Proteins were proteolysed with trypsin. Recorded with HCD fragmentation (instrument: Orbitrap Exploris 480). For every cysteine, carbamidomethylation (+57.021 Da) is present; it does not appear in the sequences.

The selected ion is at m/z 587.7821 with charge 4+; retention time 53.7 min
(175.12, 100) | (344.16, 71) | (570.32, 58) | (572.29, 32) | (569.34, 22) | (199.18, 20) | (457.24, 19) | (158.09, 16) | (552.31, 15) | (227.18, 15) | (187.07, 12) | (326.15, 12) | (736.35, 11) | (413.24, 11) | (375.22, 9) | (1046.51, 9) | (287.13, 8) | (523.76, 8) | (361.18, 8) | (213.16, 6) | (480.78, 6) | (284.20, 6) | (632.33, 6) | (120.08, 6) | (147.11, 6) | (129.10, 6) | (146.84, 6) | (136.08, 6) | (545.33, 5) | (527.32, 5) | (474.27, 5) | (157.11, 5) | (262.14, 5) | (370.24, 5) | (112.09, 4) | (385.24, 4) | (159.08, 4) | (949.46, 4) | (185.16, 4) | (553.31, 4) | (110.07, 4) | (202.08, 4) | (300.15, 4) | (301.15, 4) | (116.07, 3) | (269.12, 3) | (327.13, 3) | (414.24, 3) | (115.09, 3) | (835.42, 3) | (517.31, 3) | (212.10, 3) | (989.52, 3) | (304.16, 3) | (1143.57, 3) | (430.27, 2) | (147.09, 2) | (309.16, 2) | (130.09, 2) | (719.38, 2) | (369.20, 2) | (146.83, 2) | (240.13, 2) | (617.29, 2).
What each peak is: y1 +R (175.12), y3 +GH (369.20), y6 +YGF (736.35), y7 +V (835.42), y8 +N (949.46), y9 +P (1046.51), y9^2+ (523.76), y10 +P (1143.57), y10^2+ (572.29), b3 +KQI (370.24), b4 +F (517.31), b5 +D (632.33), y1-H2O (157.11), y1-NH3 (158.09), b2-NH3 (240.13), b2-H2O^2+ (120.08), int PPN (309.16), int NDP (327.13), imm(H) (110.07), imm(R-NH3) (112.09), imm(Y) (136.08)
ID: KQIFDSQENDPPNVYGFGHR, secure
Modified residues: none
Molecular formula: C104H150N30O33
Monoisotopic mass: 2347.0982 Da
Mass error: +0.5 ppm
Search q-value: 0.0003
Precursor neutral mass: 2347.099 Da